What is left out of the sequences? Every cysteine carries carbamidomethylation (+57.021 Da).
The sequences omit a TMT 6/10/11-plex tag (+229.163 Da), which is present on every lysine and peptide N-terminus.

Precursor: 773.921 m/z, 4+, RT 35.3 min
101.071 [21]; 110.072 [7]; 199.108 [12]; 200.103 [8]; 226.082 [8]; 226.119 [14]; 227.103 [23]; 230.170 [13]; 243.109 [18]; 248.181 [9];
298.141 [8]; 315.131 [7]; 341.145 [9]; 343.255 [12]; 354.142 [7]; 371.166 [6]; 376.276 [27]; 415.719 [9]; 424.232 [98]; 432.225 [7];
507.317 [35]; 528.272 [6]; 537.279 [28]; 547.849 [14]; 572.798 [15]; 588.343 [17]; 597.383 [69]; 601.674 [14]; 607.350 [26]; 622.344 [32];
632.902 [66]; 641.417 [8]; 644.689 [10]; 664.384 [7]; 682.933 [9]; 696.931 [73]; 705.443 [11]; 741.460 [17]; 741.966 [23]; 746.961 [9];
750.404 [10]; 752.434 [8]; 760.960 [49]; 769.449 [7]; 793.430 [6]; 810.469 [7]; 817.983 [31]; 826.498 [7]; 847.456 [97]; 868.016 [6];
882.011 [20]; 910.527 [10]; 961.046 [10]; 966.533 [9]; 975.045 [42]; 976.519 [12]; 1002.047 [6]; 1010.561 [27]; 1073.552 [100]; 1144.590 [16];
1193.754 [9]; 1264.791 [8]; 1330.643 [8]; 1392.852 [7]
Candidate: VLRPQVTAVAQQNQGEAPEPQDMK (very strong, 99%)
Observed mass: 3091.655 Da
Fragment annotation:
101.071 [21] Imm-Q; 110.072 [7] ?; 199.108 [12] int PE-CO; 200.103 [8] int AQ; 226.082 [8] ?; 226.119 [14] int PQ; 227.103 [23] int PE; 230.170 [13] tag ion; 243.109 [18] int QN; 248.181 [9] ?;
298.141 [8] int EAP; 315.131 [7] int QGE; 341.145 [9] int PQD; 343.255 [12] ?; 354.142 [7] ?; 371.166 [6] int QQN; 376.276 [27] y1; 415.719 [9] y5-NH3^2; 424.232 [98] y5^2; 432.225 [7] ?;
507.317 [35] y2; 528.272 [6] y7-H2O^2; 537.279 [28] y7^2; 547.849 [14] b8^2; 572.798 [15] y8^2; 588.343 [17] ?; 597.383 [69] b9^2; 601.674 [14] ?; 607.350 [26] ?; 622.344 [32] y3;
632.902 [66] b10^2; 641.417 [8] ?; 644.689 [10] ?; 664.384 [7] ?; 682.933 [9] ?; 696.931 [73] b11^2; 705.443 [11] ?; 741.460 [17] ?; 741.966 [23] ?; 746.961 [9] ?;
750.404 [10] y4; 752.434 [8] ?; 760.960 [49] b12^2; 769.449 [7] ?; 793.430 [6] ?; 810.469 [7] ?; 817.983 [31] b13^2; 826.498 [7] ?; 847.456 [97] y5; 868.016 [6] ?;
882.011 [20] b14^2; 910.527 [10] b15^2; 961.046 [10] ?; 966.533 [9] b16-NH3^2; 975.045 [42] b16^2; 976.519 [12] ?; 1002.047 [6] b17-NH3^2; 1010.561 [27] b17^2; 1073.552 [100] y7; 1144.590 [16] y8;
1193.754 [9] b9; 1264.791 [8] b10; 1330.643 [8] y10; 1392.852 [7] b11

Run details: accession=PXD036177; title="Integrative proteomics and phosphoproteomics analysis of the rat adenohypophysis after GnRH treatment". organism=Rattus norvegicus. Sample details: material: adenohypophysis; multiplexed conditions: negative control and GnRH (gonadorelin) treated. Digest: trypsin. The measurements used Q Exactive HF as the mass spectrometer and HCD for fragmentation.